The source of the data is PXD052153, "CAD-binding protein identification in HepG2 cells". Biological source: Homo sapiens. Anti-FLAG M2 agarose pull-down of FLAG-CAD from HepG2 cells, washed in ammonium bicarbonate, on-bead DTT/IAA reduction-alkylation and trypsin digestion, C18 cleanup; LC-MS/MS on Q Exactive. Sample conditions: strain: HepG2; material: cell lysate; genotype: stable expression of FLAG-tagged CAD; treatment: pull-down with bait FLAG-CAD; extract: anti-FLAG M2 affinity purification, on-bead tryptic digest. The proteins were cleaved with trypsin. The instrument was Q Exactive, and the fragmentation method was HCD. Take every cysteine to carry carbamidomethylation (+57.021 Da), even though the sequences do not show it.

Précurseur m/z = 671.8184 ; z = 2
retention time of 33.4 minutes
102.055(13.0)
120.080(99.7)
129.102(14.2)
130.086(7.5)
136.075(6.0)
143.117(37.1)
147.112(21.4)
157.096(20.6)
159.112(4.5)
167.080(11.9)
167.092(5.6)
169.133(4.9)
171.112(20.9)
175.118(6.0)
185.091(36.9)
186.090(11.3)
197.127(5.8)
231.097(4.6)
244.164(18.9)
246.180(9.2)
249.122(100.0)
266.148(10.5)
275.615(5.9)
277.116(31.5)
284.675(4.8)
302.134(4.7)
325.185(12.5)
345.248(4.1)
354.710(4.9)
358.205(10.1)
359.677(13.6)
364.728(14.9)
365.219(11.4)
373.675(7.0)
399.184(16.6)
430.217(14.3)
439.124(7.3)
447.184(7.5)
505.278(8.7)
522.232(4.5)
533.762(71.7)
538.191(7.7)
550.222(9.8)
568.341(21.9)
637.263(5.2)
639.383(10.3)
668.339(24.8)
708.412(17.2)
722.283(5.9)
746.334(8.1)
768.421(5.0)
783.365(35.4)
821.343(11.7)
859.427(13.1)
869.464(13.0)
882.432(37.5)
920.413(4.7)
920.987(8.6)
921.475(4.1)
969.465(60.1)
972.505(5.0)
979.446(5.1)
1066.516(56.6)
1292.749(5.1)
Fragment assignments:
mz,ion
147.112,y1 +K
246.180,y2 +V
345.248,y3 +V
505.278,y4 +C
668.339,y5 +Y
783.365,y6 +D
882.432,y7 +V
969.465,y8 +S
1066.516,y9 +P
533.762,y9^2+
277.116,b2 +FE
129.102,y1-18
130.086,y1-17
249.122,a2
157.096,internal PS-28
167.080,internal PS-18
185.091,internal PS
302.134,internal SVD
399.184,internal PSVD
439.124,internal DYC
522.232,internal YCVV
538.191,internal VDYC
102.055,immonium E
120.080,immonium F
136.075,immonium Y
Best hit: FEPSVDYCVVK
Conf.: 0.99
Modified residues: only the fixed ones; Chemical formula: C61H91N13O19S; Monoisotopic mass: 1341.6275 Da; Precursor mass error: -3.9 ppm; Cleavages seen: 9 of 10; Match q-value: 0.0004; Source protein: Multifunctional protein CAD (CAD, P27708); Residues: 729-739; Precursor neutral mass: 1341.622 Da; Termini: one end was not made by the enzyme